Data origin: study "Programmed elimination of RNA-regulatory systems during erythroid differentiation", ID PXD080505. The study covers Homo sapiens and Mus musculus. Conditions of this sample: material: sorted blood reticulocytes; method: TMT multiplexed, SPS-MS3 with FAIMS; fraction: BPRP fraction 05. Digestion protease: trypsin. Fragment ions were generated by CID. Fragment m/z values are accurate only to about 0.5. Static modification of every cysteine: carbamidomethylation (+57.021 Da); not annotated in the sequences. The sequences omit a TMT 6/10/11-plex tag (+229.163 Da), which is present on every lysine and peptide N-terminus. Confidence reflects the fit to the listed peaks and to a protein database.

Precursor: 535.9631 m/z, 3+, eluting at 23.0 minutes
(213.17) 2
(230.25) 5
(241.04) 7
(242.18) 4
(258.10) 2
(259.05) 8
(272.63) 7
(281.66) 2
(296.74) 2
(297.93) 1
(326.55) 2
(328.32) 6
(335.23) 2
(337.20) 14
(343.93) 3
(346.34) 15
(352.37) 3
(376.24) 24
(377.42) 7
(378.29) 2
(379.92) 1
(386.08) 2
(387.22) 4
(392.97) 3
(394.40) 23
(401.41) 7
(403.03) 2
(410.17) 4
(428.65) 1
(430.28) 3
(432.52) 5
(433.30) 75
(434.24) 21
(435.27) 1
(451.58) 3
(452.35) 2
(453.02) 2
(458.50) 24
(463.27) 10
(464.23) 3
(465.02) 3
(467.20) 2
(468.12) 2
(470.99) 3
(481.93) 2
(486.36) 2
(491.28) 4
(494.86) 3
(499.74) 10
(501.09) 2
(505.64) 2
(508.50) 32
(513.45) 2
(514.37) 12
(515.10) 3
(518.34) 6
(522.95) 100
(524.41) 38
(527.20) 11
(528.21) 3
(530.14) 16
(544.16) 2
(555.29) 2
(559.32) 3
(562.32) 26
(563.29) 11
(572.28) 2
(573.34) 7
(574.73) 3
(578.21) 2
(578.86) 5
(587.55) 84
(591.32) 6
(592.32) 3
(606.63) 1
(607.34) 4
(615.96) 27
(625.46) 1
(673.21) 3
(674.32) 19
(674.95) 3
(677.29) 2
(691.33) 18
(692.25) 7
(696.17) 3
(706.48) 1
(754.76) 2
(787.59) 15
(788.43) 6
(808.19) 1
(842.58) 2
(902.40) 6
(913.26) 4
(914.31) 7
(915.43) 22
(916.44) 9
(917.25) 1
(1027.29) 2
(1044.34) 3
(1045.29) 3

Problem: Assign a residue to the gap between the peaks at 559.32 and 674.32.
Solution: The residue matching the gap of 115.00 is aspartate (D), residue mass 115.03.

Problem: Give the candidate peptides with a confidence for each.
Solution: {"EVTDLQEEGK": "99%"}

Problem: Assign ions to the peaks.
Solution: 376.24 is y1, 433.30 is y2, 562.32 is y3, 691.33 is y4, 346.34 is y4(2+), 410.17 is y5(2+), 524.41 is y7(2+), 574.73 is y8(2+), 559.32 is b3, 674.32 is b4, 394.40 is b5(2+), 915.43 is b6, 522.95 is b7(2+), 587.55 is b8(2+), 615.96 is b9(2+), 430.28 is a2, 530.14 is parent-H2O(3+), 377.42 is y1 M+1, 434.24 is y2 M+1, 563.29 is y3 M+1, 692.25 is y4 M+1, 916.44 is b6 M+1

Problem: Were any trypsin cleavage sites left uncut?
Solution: The peptide contains none.

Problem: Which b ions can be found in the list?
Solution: b3, b4, b5, b6, b7, b8 and b9.